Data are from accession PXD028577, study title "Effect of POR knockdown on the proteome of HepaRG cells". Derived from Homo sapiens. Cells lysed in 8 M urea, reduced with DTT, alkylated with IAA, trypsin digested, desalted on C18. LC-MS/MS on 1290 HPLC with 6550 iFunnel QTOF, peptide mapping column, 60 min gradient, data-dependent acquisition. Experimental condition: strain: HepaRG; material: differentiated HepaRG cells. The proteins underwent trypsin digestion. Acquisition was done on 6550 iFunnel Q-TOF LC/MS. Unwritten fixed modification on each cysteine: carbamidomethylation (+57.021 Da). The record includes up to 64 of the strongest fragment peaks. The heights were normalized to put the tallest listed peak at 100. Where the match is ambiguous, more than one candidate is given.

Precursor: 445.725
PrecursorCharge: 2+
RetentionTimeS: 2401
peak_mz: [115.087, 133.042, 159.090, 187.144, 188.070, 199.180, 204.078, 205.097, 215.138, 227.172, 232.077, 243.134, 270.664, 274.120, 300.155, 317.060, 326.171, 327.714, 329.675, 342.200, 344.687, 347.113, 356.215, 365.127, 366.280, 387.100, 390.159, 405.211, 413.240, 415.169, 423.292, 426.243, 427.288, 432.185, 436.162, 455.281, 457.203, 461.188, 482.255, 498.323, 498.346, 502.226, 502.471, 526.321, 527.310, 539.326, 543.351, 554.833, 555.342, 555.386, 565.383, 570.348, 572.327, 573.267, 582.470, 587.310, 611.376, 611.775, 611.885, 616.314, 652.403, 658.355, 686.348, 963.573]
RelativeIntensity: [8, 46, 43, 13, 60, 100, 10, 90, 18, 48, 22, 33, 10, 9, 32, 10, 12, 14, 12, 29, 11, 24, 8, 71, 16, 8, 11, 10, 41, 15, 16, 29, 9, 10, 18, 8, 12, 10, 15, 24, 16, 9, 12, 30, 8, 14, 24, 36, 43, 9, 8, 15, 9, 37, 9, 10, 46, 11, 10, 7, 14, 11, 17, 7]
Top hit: LLDIACW, probability 95%
Modified residues: only the fixed ones | Bonds covered: 5 of 6 | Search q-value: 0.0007 | Protein match: Cathepsin D (CTSD, P07339) | Position in protein: 112-118 | Organism: Homo sapiens | Neutral mass: 889.435 Da | Cleavage: one end was not made by the enzyme | Stretches of unproven order: none
Labelled peaks:
| m/z | ion |
|---|---|
| 199.180 | a2 |
| 205.097 | y1 |
| 365.127 | y2 |
| 227.172 | b2 |
| 133.042 | immonium C(cam) |
| 159.090 | immonium W |
| 300.155 | internal DIA |
| 526.321 | b5 |
| 342.200 | b3 |
| 498.323 | a5 |
| 347.113 | y2-H2O |
| 436.162 | y3 |
| 686.348 | b6 |
| 658.355 | a6 |
| 427.288 | a4 |
| 455.281 | b4 |